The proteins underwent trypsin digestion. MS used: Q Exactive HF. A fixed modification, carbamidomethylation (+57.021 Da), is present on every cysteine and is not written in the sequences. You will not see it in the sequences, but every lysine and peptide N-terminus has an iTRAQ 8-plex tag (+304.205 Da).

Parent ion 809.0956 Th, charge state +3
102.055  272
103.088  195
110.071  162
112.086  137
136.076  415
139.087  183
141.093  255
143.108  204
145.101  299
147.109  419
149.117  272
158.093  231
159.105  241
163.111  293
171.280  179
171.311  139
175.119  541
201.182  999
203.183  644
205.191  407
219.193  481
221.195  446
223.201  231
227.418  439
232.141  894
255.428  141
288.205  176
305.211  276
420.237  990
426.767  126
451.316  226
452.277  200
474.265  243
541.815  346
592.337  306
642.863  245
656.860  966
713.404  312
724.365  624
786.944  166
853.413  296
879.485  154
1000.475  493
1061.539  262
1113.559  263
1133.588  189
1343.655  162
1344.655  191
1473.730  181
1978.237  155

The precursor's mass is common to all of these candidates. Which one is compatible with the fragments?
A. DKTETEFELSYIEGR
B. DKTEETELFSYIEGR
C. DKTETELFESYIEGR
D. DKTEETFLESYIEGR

Best fit: C
Per candidate, the matched b and y ions number 11 for A, 10 for B, 15 for C and 12 for D.

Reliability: 99%
Marked peaks: 102.055 -> imm E, 112.086 -> imm R-NH3, 136.076 -> imm Y, 158.093 -> y1-NH3, 175.119 -> y1, 232.141 -> y2, 305.211 -> cleaved tag, 420.237 -> b1, 426.767 -> b2++, 474.265 -> y4, 541.815 -> b4++, 592.337 -> b5++, 656.860 -> b6++, 713.404 -> b7++, 724.365 -> y6, 786.944 -> b8++, 853.413 -> y7, 1000.475 -> y8, 1113.559 -> y9, 1343.655 -> y11, 1344.655 -> y11 13C